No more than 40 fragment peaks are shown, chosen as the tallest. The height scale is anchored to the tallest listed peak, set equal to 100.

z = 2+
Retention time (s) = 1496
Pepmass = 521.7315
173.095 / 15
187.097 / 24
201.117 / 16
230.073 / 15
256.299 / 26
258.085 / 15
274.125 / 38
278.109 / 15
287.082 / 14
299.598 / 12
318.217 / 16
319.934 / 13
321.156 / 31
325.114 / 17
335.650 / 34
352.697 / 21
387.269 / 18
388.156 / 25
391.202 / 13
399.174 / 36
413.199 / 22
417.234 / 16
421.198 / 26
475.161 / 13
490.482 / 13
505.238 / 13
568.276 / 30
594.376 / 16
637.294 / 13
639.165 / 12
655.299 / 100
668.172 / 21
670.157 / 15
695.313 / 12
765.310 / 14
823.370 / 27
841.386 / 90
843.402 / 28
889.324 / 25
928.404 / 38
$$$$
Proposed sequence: NSWSETYR
Confidence in the match: 95%
Modifications: none | Precursor mass error: -3.0 ppm | Intensity explained: 40% | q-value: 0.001 | Source protein: Aflatoxin B1 aldehyde reductase member 2 (Akr7a2, Q8CG45) | Position in protein: 262-269 | Observed mass: 1041.448 Da | Order taken from the database: E5-R8
Annotation: 321.156 [y2-17]; 388.156 [b3]; 421.198 [y6^2+]; 568.276 [y4]; 637.294 [y5-18]; 655.299 [y5]; 823.370 [y6-18]; 841.386 [y6]; 928.404 [y7]

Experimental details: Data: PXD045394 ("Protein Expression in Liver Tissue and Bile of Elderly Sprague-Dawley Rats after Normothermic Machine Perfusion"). Sample source (organism): Rattus norvegicus. The sample: strain: Sprague-Dawley; material: liver tissue. Peptides were generated by digestion with trypsin. These spectra were measured on impact II.